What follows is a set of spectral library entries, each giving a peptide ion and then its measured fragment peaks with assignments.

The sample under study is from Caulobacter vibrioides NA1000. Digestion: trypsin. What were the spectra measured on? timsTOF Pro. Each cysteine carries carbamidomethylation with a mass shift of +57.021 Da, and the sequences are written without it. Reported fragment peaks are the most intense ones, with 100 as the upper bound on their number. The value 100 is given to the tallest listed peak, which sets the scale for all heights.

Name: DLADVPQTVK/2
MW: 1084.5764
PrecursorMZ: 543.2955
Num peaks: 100
201.123 17 a2
201.132 2
226.121 2
229.116 3 b2
264.134 2
282.147 3 b3-H2O
283.134 3
283.162 2
286.672 2 y5 2+
292.124 2
300.153 4 b3
300.161 2
308.162 2
309.158 5 int(PQT-H2O)
316.020 2
327.166 8 int(PQT)
329.188 4
330.123 2
336.207 4 y6 2+
343.156 1
347.229 12 y3
354.219 2
355.206 2
358.212 2
380.221 2
383.198 2
389.191 1
397.179 3 b4-H2O
398.243 3
399.237 2
401.160 2
408.227 6
415.181 14 b4
417.185 2
426.236 6 int(VPQT)
428.242 1
440.254 2
458.263 4 y4-NH3
467.271 1
468.249 2
469.234 2
475.278 2
475.298 2
481.265 2
486.260 7
489.702 2
490.722 2
491.277 2
492.211 2
493.283 2
495.262 1
497.266 2
498.693 3
503.720 2
511.237 1
513.344 1
514.253 6 b5
516.780 2
523.250 3
525.307 1
526.267 4
526.305 3
533.732 1
537.296 2
541.267 3
554.325 8 y5-H2O
554.342 2
559.282 1
564.282 1
564.790 2
572.194 1
572.258 2
572.341 100 y5
574.336 1
576.268 3
578.320 2
584.299 2
595.279 1
598.262 2
603.366 3
612.298 6
622.313 3
624.372 1
653.401 2 y6-H2O
655.399 1
665.288 2
671.405 20 y6
672.385 2
672.421 5
769.447 2
786.436 49 y7
806.407 2
824.405 1
839.447 1
839.477 2 y8-H2O
840.467 2
857.473 77 y8
871.379 2
2866.754 3
4296.486 3
Estimated probability: 0.99

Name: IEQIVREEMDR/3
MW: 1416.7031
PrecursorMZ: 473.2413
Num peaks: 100
238.084 2
240.100 2
241.082 2
243.135 2 b2
244.136 2
254.123 2
256.631 2
258.983 2
295.959 2
303.076 2
304.086 2
310.546 4
310.607 3
320.087 2
324.191 2
325.185 2
334.146 2
337.486 3
347.093 2
356.075 3
384.237 3
386.151 2
386.530 6
387.114 2
387.179 3
387.201 2
399.129 3
401.576 2
402.249 2
409.676 2 y6-NH3 2+
412.576 3
413.258 2
418.188 5 y6 2+
421.184 8 y3
423.868 3
424.188 2
434.105 3
434.620 2
434.732 2
443.242 2
446.717 2
452.232 3
453.169 2
456.655 2
467.720 3 y7 2+
482.138 2
499.284 2
500.290 2
515.755 2 y8-NH3 2+
524.264 12 y8 2+
529.756 2
544.101 2
546.231 3 int(REEM)
547.147 2
549.276 2
550.224 5 y4
552.233 2
561.100 2
565.754 2
566.300 2
570.774 2
571.285 2
577.272 4
579.134 2
579.296 6 y9-H2O 2+
587.857 2
589.309 2
589.325 2
609.332 5
610.780 3
626.357 2
635.792 2
638.327 2
643.237 2
649.255 2
653.852 3
654.825 4
658.817 2
661.271 3 y5-H2O
663.276 4
666.176 2
667.823 2
679.273 8 y5
695.845 2
709.407 2
727.408 2
757.133 2
771.356 2
819.352 2
820.343 4
884.395 2
886.454 2
887.454 2
917.406 4 y7-NH3
1001.482 3
1130.556 2
1157.567 17 y9-H2O
1175.585 62 y9
1286.609 9 y10-H2O
1304.628 100 y10
Estimated probability: 0.99

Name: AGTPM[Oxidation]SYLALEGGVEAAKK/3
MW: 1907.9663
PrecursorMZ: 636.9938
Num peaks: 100
215.140 3
245.092 4
275.206 4 y2
282.145 4
309.155 5 b4-H2O
318.138 3
325.190 4
326.156 3
339.164 3
339.654 4
380.727 9
398.494 3
405.192 4
417.172 3
417.281 7 y4
422.702 4
433.162 3
444.745 5 y9 2+
454.190 6
456.249 4
477.187 4
482.715 3
485.188 3
485.235 5
493.744 3
495.191 7 int(PM[Oxidation]SY)
518.268 3
525.233 4
543.223 4 b6-H2O
546.325 33 y5
546.781 4
553.172 3
555.306 7
561.258 3
561.959 3
567.635 3
573.255 3
579.734 3
588.300 7
588.981 8
591.268 3
594.260 3
599.300 3
604.308 3
607.309 6
608.272 6 int(PM[Oxidation]SYL)
609.665 4
614.252 3
615.313 4
617.316 4
620.283 3
630.996 5 parent-H2O 3+
638.819 3
645.384 3 y6
646.294 4
646.390 3
656.405 5
657.420 5
661.311 3
666.354 3 y13-NH3 2+
667.818 3
679.308 16 int(PM[Oxidation]SYLA)
686.320 3
702.422 6 y7
703.258 3
703.412 5
706.277 4
706.295 4 b7-H2O
718.399 7 y14 2+
725.289 5
736.357 9
751.913 3
759.433 56 y8
780.076 5
780.354 3
787.351 3
792.405 7
821.370 8
831.426 3 y16-H2O 2+
851.283 3
869.459 11
888.478 42 y9
889.497 6
890.409 10 b9-H2O
892.398 3
893.429 4
908.417 10 b9
918.384 9
925.513 3
940.482 3
946.501 7
983.496 5
1001.566 4 y10
1003.485 4 b10-H2O
1017.460 4
1072.597 4 y11
1615.868 9 y16-CH4SO
1679.868 100 y16
1779.946 6
1780.914 13 y17
Estimated probability: 0.99

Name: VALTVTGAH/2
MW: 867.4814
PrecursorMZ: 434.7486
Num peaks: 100
212.068 9
278.138 12
279.129 12
280.111 9
282.143 6
284.137 21 y3
286.155 11
298.153 10
298.211 10
298.355 7
301.652 15
314.103 10
322.172 12
322.181 7
332.807 6
344.155 17
344.163 9
353.215 12
357.651 9
361.179 14
361.193 22
366.180 6
367.231 23 b4-H2O
371.237 12
376.208 7 y8-H2O 2+
381.133 9
385.181 70 y4
385.713 13
395.669 14
399.183 7
405.208 10
418.207 21
429.252 7
439.231 10
474.190 8
474.260 14
474.280 11
476.248 8
484.195 11
484.249 57 y5
486.295 6
491.203 4
494.258 9
495.262 11
501.285 8
506.243 11
515.226 12
516.327 12
525.296 13
534.292 7
540.272 9
543.316 7
547.251 10
549.172 8
553.273 7
564.199 5
567.290 38 y6-H2O
572.220 5
576.186 4
583.282 15
585.298 69 y6
587.348 20
593.210 5
593.330 8
593.347 10
594.248 8
595.271 10
598.347 8
599.994 7
600.317 62
604.347 7
614.346 6
617.364 7
628.304 12
634.368 9
653.386 11
655.355 6
658.390 55
679.339 10
690.356 12
693.328 13
697.374 6
698.377 49 y7
713.387 14
714.400 17
714.422 8
722.309 11
750.435 20
752.413 12
754.412 7
758.410 7
768.438 7
769.412 16 y8
769.475 9
770.412 100
773.420 30
773.464 5
787.479 5
798.400 7
807.410 9
Estimated probability: 0.99